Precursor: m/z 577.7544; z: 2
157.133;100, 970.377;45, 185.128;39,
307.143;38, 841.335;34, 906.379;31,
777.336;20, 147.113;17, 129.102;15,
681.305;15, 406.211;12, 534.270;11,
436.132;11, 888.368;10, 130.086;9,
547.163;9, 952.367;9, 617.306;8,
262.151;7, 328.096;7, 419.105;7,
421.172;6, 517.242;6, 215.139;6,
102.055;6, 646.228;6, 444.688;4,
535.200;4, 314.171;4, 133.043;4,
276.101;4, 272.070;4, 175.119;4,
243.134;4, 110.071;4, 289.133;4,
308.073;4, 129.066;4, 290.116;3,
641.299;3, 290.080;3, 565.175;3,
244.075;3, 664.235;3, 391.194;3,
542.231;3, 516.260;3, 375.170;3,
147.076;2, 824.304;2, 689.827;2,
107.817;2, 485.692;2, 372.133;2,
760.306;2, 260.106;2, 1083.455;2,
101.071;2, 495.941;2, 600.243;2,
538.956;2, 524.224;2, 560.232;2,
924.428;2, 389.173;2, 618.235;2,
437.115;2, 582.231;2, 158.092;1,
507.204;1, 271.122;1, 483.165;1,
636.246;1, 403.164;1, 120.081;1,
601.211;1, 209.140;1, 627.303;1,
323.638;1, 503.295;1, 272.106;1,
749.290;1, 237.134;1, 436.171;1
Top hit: ALEC[+57.0215]M[+15.9949]QVC[+57.0215]K
Assignment confidence: very strong
Calculated monoisotopic mass: 1153.4930 Da | Error: +1.1 ppm | Cleavages seen: 8 of 8 | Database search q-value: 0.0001 | Measured neutral mass: 1153.494 Da | Order not fixed by the main ion series: none
Peak assignments:
immonium Q	101.071
immonium E	102.055
y1-H2O	129.102
y1-NH3	130.086
immonium C(cam)	133.043
y1	147.113
a2	157.133
b2	185.128
int. LE-CO	215.139
int. LE	243.134
int. VC[+57.0215]	260.106
int. EC[+57.0215]-H2O	272.070
int. M[+15.9949]Q	276.101
y2-H2O	289.133
int. EC[+57.0215]	290.080
y2-NH3	290.116
y2	307.143
int. C[+57.0215]M[+15.9949]	308.073
b3	314.171
int. M[+15.9949]QV	375.170
y6-CH4SO++	389.173
int. LEC[+57.0215]	403.164
y3	406.211
int. EC[+57.0215]M[+15.9949]-H2O	419.105
y6++	421.172
int. C[+57.0215]M[+15.9949]Q	436.132
int. EC[+57.0215]M[+15.9949]	437.115
y7++	485.692
y4-H2O	516.260
y4-NH3	517.242
y4	534.270
int. C[+57.0215]M[+15.9949]QV	535.200
y8++	542.231
int. EC[+57.0215]M[+15.9949]Q	565.175
y5-CH4SO	617.306
y5	681.305
b6	749.290
y6-CH4SO	777.336
y6-NH3	824.304
y6	841.335
y7-CH4SO	906.379
y7-H2O	952.367
y7	970.377
y8	1083.455

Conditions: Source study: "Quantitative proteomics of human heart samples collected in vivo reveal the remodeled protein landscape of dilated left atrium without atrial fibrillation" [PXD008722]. Sample: Homo sapiens. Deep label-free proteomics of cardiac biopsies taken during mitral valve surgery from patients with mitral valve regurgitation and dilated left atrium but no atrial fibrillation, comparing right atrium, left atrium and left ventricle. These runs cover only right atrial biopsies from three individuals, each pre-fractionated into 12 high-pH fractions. Recorded for this sample: material: right atrium biopsy; clinical group: mitral valve regurgitation; fraction: 6. The proteins underwent trypsin digestion. Mass spectrometer Q Exactive, fragmentation HCD.